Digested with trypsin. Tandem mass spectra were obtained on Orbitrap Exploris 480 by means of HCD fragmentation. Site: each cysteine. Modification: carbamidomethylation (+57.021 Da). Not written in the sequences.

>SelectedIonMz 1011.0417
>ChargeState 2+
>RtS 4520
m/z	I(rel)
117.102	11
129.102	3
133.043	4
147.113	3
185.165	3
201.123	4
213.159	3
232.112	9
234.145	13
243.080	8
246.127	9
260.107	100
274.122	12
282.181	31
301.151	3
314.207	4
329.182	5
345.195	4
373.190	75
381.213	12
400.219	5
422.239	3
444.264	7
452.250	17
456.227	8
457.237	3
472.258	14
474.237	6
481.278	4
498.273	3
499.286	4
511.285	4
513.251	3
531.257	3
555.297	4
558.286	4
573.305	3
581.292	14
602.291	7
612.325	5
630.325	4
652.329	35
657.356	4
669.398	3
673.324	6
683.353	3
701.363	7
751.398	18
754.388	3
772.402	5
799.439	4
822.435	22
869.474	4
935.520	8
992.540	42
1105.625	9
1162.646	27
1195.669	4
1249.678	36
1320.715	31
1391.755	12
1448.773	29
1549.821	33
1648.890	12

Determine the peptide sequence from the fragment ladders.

Precursor m/z 1011.0417 at 2+ works out to 2020.069 Da neutral mass.

y ladder, read from the C-terminal end, beginning with water plus a proton (19.018):
y1 147.113: +128.095 = K
y2 234.145: +87.032 = S
y3 381.213: +147.068 = F
y4 452.250: +71.037 = A
y5 581.292: +129.042 = E
y6 652.329: +71.037 = A
y7 751.398: +99.069 = V
y8 822.435: +71.037 = A
y9 935.520: +113.085 = L/I
y10 992.540: +57.020 = G
y11 1105.625: +113.085 = L/I
y12 1162.646: +57.021 = G
y13 1249.678: +87.032 = S
y14 1320.715: +71.037 = A
y15 1391.755: +71.040 = A
y16 1448.773: +57.018 = G
y17 1549.821: +101.048 = T
y18 1648.890: +99.069 = V
Remainder from the last y ion to MH+: 372.19 = unidentified residues

The b series goes from the N-terminus, and its starting value is a proton (1.007):
b2 260.107: +259.100 = perhaps C(+57.02) + V, or M + Q (order unknown)
b3 373.190: +113.083 = L/I
b4 472.258: +99.068 = V
b5 573.305: +101.047 = T
b6 630.325: +57.020 = G
b7 701.363: +71.038 = A
b8 772.402: +71.039 = A

Putting the steps together: <259.100>LVTGAASGLGLAVAEAFSK. This is not a full sequence. Each L may be isoleucine.

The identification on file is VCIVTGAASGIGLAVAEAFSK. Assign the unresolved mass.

VC(+57.02) weighs 259.099, for the gap of 259.100.
The whole peptide comes to 2020.066 Da, against 2020.069 measured.

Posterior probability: 99%
Explained peaks:
147.113 y1
234.145 y2
381.213 y3
452.250 y4
581.292 y5
652.329 y6
751.398 y7
822.435 y8
935.520 y9
992.540 y10
1105.625 y11
1162.646 y12
1249.678 y13
1320.715 y14
1391.755 y15
1448.773 y16
1549.821 y17
1648.890 y18
260.107 b2
373.190 b3
472.258 b4
573.305 b5
630.325 b6
701.363 b7
772.402 b8
129.102 y1-H2O
555.297 b5-H2O
683.353 b7-H2O
754.388 b8-H2O
232.112 a2
345.195 a3
444.264 a4
185.165 int(IV-CO)
201.123 int(VT)
213.159 int(IV)
246.127 int(CI-CO)
274.122 int(CI)
301.151 int(TGAA)
314.207 int(IVT)
329.182 int(VTGA)
474.237 int(CIVT)
133.043 imm(C(cam))